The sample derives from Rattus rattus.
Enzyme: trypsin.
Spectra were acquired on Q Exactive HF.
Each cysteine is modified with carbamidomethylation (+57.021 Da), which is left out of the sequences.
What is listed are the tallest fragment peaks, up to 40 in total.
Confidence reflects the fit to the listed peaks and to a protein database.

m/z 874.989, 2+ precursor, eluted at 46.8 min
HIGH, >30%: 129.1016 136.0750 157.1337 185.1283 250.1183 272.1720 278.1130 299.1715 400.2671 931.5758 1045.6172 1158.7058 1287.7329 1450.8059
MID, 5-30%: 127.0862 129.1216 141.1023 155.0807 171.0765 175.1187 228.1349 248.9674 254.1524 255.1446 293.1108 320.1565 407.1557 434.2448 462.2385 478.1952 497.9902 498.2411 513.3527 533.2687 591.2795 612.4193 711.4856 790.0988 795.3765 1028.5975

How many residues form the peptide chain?
Peptide length = 15 residues.

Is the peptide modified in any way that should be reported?
No modification to report.

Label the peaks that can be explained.
175.1187 -> y1 +R | 272.1720 -> y2 +P | 400.2671 -> y3 +K | 513.3527 -> y4 +I | 612.4193 -> y5 +V | 711.4856 -> y6 +V | 931.5758 -> y8 +GY | 1045.6172 -> y9 +N | 1158.7058 -> y10 +I | 1287.7329 -> y11 +E | 1450.8059 -> y12 +Y | 185.1283 -> b2 +AL | 299.1715 -> b3 +N | 462.2385 -> b4 +Y | 591.2795 -> b5 +E | 255.1446 -> y2-17 | 1028.5975 -> y9-17 | 157.1337 -> a2 | 228.1349 -> internal LN | 250.1183 -> internal NY-28 | 278.1130 -> internal NY | 293.1108 -> internal YE | 407.1557 -> internal NYE | 136.0750 -> imm(Y)

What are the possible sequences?
ALNYEINGYVVIKPR [0.99]

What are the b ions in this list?
b2, b3, b4 and b5.

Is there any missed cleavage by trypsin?
No site was missed.

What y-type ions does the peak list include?
y1, y2, y3, y4, y5, y6, y8, y9, y10, y11 and y12.